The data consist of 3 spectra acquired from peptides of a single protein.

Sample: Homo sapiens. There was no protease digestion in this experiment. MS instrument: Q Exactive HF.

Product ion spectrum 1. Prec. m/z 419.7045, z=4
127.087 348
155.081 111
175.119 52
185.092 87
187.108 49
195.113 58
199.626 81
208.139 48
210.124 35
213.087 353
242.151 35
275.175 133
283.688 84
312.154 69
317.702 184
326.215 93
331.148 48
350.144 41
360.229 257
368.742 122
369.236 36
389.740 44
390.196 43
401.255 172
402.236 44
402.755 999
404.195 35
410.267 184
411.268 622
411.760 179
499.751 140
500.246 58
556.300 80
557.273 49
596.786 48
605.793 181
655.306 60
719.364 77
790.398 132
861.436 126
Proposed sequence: GPPDVPDHAAYHPFR (confidence 99%)
Peak identities: y1 175.119; y3^2+ 210.124; y4 556.300; y5 719.364; y6 790.398; y7 861.436; y8^2+ 499.751; y9^2+ 557.273; y10^2+ 605.793; y10^3+ 404.195; b2 155.081; y10-H2O^2+ 596.786; a2 127.087; internal PDV 312.154; internal PDH 350.144

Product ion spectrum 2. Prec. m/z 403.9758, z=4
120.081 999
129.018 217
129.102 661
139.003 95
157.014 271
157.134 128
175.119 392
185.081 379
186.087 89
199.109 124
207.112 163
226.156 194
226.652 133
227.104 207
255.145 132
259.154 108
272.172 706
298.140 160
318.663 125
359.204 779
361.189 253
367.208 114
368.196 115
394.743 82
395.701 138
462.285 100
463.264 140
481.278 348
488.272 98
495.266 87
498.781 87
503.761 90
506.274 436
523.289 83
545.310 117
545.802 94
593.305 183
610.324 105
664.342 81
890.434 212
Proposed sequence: QGAKIPKPEASFSPR (confidence 99%)
Peak identities: y1 175.119; y2 272.172; y3 359.204; y4 506.274; y5 593.305; y6 664.342; y8 890.434; b2 186.087; y2-NH3 255.145; b4-H2O 367.208; b4-NH3 368.196; b5-NH3 481.278; b11-H2O^2+ 545.310; b11-NH3^2+ 545.802; internal PE-CO 199.109; internal PK 226.156; internal PE 227.104; internal PEA 298.140; internal PKPEA 523.289; internal PKPEAS 610.324; Imm-F 120.081

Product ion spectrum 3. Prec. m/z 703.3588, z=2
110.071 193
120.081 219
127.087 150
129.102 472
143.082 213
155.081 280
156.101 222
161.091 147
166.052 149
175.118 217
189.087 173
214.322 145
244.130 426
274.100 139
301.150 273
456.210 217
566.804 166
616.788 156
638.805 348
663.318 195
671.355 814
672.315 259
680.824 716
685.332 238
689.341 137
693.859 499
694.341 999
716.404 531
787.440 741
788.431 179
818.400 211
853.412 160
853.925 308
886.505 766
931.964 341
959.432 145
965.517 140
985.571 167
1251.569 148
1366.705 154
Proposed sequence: GSEM[Oxidation]VVAGKLQDR (confidence 99%)
Peak identities: y1 175.118; y6 716.404; y7 787.440; y8 886.505; y9 985.571; y10^2+ 566.804; b3 274.100; b5-CH4SO 456.210; p-CH4SO^2+ 671.355; p-H2O^2+ 694.341

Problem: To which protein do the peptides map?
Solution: Inter-alpha-trypsin inhibitor heavy chain H4 (ITIH4, Q14624).

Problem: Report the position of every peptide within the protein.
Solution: GSEMVVAGKLQDR (488-500), QGAKIPKPEASFSPR (630-644), GPPDVPDHAAYHPFR (674-688).

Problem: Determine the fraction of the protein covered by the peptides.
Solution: Residue count: 43 covered of 930 total (5%).